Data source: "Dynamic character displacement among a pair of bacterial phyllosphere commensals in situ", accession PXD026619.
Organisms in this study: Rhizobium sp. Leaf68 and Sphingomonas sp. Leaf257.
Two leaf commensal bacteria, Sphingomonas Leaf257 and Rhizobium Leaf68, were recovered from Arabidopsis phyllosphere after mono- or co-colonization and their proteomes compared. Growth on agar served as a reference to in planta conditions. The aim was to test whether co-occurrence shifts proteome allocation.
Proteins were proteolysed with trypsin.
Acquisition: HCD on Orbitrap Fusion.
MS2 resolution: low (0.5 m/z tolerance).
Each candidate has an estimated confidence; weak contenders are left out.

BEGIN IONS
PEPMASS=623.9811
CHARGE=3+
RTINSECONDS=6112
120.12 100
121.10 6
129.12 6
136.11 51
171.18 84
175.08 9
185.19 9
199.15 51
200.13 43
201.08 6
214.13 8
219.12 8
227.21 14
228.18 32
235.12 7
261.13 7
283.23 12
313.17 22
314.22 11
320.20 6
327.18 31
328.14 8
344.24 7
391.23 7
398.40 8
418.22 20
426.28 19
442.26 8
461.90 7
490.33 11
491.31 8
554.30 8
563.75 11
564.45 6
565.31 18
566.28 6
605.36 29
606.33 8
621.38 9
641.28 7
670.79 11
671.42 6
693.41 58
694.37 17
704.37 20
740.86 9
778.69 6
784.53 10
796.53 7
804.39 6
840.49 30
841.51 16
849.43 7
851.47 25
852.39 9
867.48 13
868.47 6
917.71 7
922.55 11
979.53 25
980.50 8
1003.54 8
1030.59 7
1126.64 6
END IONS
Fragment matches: 175.08 (y1), 418.22 (y3), 565.31 (y4), 283.23 (y4^2), 693.41 (y6), 840.49 (y7), 1003.54 (y8), 227.21 (b2), 796.53 (b9), 867.48 (b10), 1030.59 (b11), 344.24 (y2-NH3), 605.36 (y5-NH3), 849.43 (b10-H2O), 199.15 (a2), 120.12 (Imm-F), 136.11 (Imm-Y), 606.33 (y5-NH3 M+1), 694.37 (y6 M+1), 841.51 (y7 M+1), 868.47 (b10 M+1)
Candidates, best first:
1. LLSPAGAEGAYFAGFGWR, very high, 99%
PTMs: none
Calculated mass: 1868.9210 Da
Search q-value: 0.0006
Residues the ladder does not order: S3-G9, A13-G14, G16-W17